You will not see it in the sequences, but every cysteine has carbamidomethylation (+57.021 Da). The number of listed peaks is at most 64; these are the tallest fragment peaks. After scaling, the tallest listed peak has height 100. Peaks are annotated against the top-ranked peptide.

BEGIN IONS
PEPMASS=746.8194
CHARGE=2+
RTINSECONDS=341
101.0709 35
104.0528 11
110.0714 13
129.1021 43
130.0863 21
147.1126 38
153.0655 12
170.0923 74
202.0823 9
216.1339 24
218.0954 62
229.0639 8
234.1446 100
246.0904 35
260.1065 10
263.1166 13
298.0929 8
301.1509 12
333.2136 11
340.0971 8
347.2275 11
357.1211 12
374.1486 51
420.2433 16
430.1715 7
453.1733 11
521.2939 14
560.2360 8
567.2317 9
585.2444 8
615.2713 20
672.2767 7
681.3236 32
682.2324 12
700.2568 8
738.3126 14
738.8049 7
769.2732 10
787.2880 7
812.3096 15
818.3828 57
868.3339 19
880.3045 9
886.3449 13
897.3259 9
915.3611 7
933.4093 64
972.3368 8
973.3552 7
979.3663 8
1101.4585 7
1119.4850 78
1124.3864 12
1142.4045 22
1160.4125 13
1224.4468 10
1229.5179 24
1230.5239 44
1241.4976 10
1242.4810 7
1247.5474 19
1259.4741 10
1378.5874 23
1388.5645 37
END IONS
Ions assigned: y1 147.11; y2 234.14; y3 333.21; y4 420.24; y5 521.29; y6 681.32; y7 818.38; y8 933.41; y9 1119.49; y10 1247.55; y11 1378.59; b2 246.09; b3 374.15; b6 812.31; b7 972.34; b9 1160.41; y1-H2O 129.10; y1-NH3 130.09; y2-H2O 216.13; y10-NH3 1230.52; y10-H2O^2+ 615.27; b2-NH3 229.06; b3-NH3 357.12; b9-H2O 1142.40; a2 218.10; parent-NH3^2+ 738.31; internal-MQ 260.11; internal-QWD 430.17; internal-QWDH 567.23; imm. Q 101.07; imm. M 104.05; imm. H 110.07
Best match: NMQWDHCTSVSK
Confidence: 99%
Modified residues: only the fixed ones
Elemental formula: C61H93N19O21S2
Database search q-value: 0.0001
Observed mass: 1491.624 Da

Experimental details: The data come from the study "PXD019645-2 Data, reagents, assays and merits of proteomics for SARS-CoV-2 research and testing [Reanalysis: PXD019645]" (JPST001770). The proteins had been digested by trypsin. Data were collected on Orbitrap Fusion Lumos.